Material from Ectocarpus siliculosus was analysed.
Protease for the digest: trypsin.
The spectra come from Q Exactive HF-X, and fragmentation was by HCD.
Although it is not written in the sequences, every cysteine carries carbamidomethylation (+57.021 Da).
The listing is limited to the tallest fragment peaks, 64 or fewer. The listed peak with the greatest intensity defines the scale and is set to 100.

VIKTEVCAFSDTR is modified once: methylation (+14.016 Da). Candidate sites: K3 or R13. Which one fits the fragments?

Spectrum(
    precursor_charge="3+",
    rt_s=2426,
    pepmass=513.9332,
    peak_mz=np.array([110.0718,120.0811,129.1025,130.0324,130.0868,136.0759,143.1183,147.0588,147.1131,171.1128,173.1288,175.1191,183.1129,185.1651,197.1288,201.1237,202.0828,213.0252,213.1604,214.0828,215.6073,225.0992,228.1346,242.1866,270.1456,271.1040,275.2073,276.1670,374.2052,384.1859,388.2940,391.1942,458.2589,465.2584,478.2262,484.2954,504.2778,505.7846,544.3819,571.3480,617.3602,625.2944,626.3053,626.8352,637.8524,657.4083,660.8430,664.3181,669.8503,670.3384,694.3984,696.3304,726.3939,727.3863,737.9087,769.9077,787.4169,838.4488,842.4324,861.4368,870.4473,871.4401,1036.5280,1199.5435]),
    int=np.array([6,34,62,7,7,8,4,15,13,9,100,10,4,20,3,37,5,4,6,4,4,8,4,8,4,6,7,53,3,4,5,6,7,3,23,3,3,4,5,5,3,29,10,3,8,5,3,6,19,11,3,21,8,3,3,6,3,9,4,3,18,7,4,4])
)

A fit to y2 at 276.1670, y4 at 478.2262 and y5 at 625.2944 is obtained with K3 and not with R13. Position of the modification: K3. Written out: VIK(+14.02)TEVCAFSDTR.

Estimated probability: 0.98
Assignments: y2 at 276.1670; immonium F at 120.0811; y5 at 625.2944; y4 at 478.2262; y6 at 696.3304; a2 at 185.1651; y1 at 175.1191; b2 at 213.1604; y11++ at 664.3181; y3 at 391.1942